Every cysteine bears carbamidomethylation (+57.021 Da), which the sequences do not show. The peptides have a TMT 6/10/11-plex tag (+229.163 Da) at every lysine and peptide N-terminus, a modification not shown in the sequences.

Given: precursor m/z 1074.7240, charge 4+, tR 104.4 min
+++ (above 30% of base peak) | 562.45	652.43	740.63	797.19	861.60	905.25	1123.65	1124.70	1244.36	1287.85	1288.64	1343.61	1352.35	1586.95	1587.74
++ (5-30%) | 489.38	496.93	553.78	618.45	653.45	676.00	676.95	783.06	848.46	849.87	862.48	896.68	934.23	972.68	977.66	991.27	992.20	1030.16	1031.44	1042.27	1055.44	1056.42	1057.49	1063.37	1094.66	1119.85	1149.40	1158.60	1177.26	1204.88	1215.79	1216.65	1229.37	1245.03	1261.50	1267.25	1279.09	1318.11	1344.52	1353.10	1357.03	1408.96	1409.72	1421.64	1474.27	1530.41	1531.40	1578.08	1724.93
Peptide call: DLGHPVEEEDELESGDQ[Deamidated]EDEDDESEDPGKDLDHI
Chance of being right: 0.70
Close rivals: DLGHPVEEEDELESGDQEDEDDESEDPGKDLDHI selected as M+1 (0.15)
Source protein: General vesicular transport factor p115 (USO1, O60763); Protein positions: 929-962; Taxon: Homo sapiens
Marked peaks, taking the likeliest candidate:
* 489.38 = b7++
* 553.78 = b8++
* 562.45 = y8++
* 618.45 = b9++
* 652.43 = b4
* 653.45 = b4 M+1
* 676.00 = b10++
* 740.63 = b11++
* 797.19 = b12++
* 848.46 = b6
* 849.87 = y13++
* 861.60 = b13++
* 905.25 = b14++
* 977.66 = b7
* 991.27 = b16++
* 1055.44 = b17++
* 1123.65 = y8
* 1124.70 = y8 M+1
* 1158.60 = y18++
* 1215.79 = y30+++ or y19++
* 1244.36 = y20++
* 1261.50 = y31+++ or b30-H2O+++
* 1287.85 = y21++
* 1318.11 = y33+++
* 1343.61 = b32+++ or y22-H2O++
* 1352.35 = y22++
* 1357.03 = b22++
* 1408.96 = y23++
* 1421.64 = b23++
* 1586.95 = b26++ or y26-H2O++
* 1724.93 = y28++

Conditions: The sample analysed here came from Homo sapiens. The protease here was trypsin. Fragmentation was carried out by CID, with Orbitrap Fusion Lumos as the instrument. MS2 resolution: low (0.5 m/z tolerance).